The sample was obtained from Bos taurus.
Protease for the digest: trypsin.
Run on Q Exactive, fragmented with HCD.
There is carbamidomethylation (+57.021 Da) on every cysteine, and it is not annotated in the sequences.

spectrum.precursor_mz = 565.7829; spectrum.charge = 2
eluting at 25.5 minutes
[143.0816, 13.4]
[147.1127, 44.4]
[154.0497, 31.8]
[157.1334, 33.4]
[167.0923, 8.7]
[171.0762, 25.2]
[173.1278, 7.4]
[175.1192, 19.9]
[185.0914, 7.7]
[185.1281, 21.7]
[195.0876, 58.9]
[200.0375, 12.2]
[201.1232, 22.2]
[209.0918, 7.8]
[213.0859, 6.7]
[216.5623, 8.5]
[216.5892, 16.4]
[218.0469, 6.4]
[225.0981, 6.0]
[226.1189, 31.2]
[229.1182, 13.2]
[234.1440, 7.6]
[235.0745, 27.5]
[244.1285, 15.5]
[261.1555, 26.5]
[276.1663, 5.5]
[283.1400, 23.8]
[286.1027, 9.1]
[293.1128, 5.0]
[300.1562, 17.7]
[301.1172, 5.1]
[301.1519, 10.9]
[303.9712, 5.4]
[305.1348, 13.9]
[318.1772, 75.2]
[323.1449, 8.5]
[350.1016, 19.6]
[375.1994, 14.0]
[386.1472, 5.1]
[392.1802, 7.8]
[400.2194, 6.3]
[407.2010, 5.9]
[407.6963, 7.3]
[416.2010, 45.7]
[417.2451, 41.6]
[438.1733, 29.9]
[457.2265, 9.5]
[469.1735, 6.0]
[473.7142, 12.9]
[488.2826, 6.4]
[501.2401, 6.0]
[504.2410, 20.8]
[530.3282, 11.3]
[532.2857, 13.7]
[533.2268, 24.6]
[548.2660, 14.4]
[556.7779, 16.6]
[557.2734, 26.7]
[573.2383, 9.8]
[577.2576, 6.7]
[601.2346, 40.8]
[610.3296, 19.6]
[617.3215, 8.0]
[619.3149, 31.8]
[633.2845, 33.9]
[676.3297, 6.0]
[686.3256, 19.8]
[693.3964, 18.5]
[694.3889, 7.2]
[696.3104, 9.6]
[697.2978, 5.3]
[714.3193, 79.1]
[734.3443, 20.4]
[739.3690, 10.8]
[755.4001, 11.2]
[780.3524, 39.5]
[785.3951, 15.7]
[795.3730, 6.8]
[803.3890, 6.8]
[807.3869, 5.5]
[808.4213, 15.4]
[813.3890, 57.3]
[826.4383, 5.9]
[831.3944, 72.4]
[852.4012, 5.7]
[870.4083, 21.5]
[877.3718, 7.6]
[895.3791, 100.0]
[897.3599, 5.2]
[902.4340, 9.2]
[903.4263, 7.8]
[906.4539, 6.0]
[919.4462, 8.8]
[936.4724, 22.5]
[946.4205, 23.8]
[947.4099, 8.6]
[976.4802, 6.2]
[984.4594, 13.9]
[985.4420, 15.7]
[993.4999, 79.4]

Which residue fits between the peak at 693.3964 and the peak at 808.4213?
That is a gap of 115.0249, so it matches aspartate (D) (residue mass 115.0269).

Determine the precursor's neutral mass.
1129.551 Da = 2 × (m/z − 1.00728).

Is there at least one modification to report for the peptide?
Nope.

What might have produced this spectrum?
HGQDYLVGNK [0.99]

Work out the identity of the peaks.
147.1127 [y1+], 167.0923 [a2+], 195.0876 [b2+], 244.1285 [y2-NH3+], 261.1555 [y2+], 301.1172 [b5++], 301.1519 [y3-NH3+], 305.1348 [b3-H2O+], 318.1772 [y3+], 323.1449 [b3+], 392.1802 [internal-DYL], 400.2194 [y4-NH3+], 407.2010 [b7++], 417.2451 [y4+], 438.1733 [b4+], 530.3282 [y5+], 556.7779 [precursor-H2O++], 557.2734 [precursor-NH3++], 573.2383 [a5+], 601.2346 [b5+], 686.3256 [a6+], 693.3964 [y6+], 696.3104 [b6-H2O+], 697.2978 [b6-NH3+], 714.3193 [b6+], 785.3951 [a7+], 795.3730 [b7-H2O+], 808.4213 [y7+], 813.3890 [b7+], 852.4012 [b8-H2O+], 870.4083 [b8+], 919.4462 [y8-NH3+], 936.4724 [y8+], 976.4802 [y9-NH3+], 984.4594 [b9+], 993.4999 [y9+]

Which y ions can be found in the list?
y1, y2, y3, y4, y5, y6, y7, y8 and y9.

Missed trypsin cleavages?
No site was missed.

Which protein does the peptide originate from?
Glutathione S-transferase A1 (GSTA1, Q28035), residues 143 to 152; number of other genes with the same peptide: 1.